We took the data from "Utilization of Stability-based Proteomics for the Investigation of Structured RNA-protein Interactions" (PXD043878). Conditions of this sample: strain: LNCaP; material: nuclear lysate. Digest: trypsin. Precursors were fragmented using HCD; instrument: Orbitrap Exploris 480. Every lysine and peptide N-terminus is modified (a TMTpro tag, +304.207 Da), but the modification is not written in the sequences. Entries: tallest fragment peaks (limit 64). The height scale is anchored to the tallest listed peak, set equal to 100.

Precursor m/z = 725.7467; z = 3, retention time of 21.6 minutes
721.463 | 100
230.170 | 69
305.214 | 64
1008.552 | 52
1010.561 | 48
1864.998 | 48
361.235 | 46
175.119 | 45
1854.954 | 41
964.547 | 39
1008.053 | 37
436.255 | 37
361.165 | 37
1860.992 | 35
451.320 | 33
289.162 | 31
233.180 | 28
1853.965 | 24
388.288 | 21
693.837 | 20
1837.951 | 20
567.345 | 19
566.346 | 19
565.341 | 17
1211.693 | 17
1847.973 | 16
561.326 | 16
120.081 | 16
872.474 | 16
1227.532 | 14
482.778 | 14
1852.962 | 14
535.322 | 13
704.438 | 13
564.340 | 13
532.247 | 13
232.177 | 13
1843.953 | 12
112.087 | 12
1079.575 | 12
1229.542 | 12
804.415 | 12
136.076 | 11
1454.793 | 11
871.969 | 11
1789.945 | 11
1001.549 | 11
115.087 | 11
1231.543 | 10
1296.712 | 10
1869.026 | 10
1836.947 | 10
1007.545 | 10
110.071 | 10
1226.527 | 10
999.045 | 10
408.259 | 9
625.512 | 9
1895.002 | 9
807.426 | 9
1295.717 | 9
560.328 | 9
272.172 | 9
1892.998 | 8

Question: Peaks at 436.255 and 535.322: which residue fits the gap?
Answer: Gap 99.067: valine (V), residue mass 99.068.

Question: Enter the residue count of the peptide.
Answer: 11 residues.

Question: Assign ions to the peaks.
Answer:
451.320	y1 +K
721.463	y4 +GGR
361.235	y4^2+
964.547	y6 +QD
482.778	y6^2+
1079.575	y7 +D
436.255	b1 +M
535.322	b2 +V
1211.693	b5 +EKD
704.438	y4-17
408.259	a1
112.087	immonium R-17
305.214	tag ion

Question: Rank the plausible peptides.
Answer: MVEKDQDGGRK
Confidence in the match: high, 99%
Could also be: none

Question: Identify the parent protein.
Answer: Small ribosomal subunit protein eS19 (RPS19, P39019), residues 112 to 122.